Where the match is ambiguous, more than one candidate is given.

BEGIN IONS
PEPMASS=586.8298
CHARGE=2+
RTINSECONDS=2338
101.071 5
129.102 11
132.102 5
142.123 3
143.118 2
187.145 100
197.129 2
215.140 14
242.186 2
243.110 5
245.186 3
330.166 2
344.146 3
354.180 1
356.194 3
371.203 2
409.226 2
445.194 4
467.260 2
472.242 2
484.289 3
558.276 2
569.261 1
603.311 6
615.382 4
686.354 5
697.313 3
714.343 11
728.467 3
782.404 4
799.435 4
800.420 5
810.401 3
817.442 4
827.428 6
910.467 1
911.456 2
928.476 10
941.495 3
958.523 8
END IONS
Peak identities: 132.10 y1 +L | 245.19 y2 +I | 615.38 y5 +KNQ | 728.47 y6 +L | 958.52 y8 +DD | 215.14 b2 +TI | 330.17 b3 +D | 445.19 b4 +D | 558.28 b5 +L | 800.42 b7 +KN | 928.48 b8 +Q | 941.50 y8-17 | 197.13 b2-18 | 782.40 b7-18 | 910.47 b8-18 | 911.46 b8-17 | 187.15 a2 | 242.19 int LK | 243.11 int NQ | 344.15 int IDD | 356.19 int NQI | 371.20 int KNQ | 472.24 int DDLK | 484.29 int LKNQ | 101.07 Imm-Q
Candidates:
- TIDDLKNQIL	99%
Elemental formula: C51H89N13O18
Calculated mass: 1171.6449 Da
Mass error: +0.2 ppm
Intensity explained: 75%
Bond coverage: 7 of 9
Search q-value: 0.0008
Protein match: Keratin, type I cytoskeletal 10 (KRT10, P13645)
Protein positions: 202-211
Organism: Homo sapiens
Cleavage: one end was not made by the enzyme
Residues whose order the peaks leave open: T1-I2, K6-N7

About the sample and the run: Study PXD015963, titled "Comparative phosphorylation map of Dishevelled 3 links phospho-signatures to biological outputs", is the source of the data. In terms of species, the sample is from Homo sapiens. The sample: strain: HEK293T; material: cells, anti-FLAG immunoprecipitate (DVL3 gel band); genotype: FLAG-DVL3 overexpression; treatment: PKCδ co-expression; extract: unenriched digest. Protease for the digest: trypsin. Peptides were fragmented with HCD and the spectra were recorded on LTQ Orbitrap Elite.